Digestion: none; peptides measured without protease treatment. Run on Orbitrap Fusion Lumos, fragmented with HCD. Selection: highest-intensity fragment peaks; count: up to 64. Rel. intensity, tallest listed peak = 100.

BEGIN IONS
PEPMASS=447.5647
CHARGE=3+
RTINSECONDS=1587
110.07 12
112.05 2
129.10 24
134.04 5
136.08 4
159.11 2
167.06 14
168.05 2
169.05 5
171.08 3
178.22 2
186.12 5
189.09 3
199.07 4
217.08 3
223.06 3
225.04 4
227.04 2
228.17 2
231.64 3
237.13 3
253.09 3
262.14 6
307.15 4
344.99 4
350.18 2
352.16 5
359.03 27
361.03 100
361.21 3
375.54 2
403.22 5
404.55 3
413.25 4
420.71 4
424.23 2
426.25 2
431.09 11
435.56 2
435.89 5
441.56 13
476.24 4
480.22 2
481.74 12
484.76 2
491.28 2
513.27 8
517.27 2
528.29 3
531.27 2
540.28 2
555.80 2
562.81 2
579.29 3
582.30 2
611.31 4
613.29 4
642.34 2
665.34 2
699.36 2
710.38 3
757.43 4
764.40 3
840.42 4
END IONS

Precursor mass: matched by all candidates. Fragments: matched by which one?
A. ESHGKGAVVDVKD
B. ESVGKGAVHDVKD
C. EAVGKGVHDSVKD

Candidate B: ESVGKGAVHDVKD.

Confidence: 99%
Annotated peaks: y1 at 134.04, y2 at 262.14, y3 at 361.21, y4 at 476.24, y5 at 613.29, y5^2+ at 307.15, y8 at 840.42, y8^2+ at 420.71, y9^2+ at 484.76, y10^2+ at 513.27, y11^2+ at 562.81, y11^3+ at 375.54, y12^3+ at 404.55, b2 at 217.08, b11^2+ at 540.28, b2-18 at 199.07, b7-18 at 611.31, b8-18 at 710.38, b9-18^2+ at 424.23, b10-18^2+ at 481.74, b11-18^2+ at 531.27, a2 at 189.09, precursor-18^3+ at 441.56, internal VHD at 352.16, Imm-H at 110.07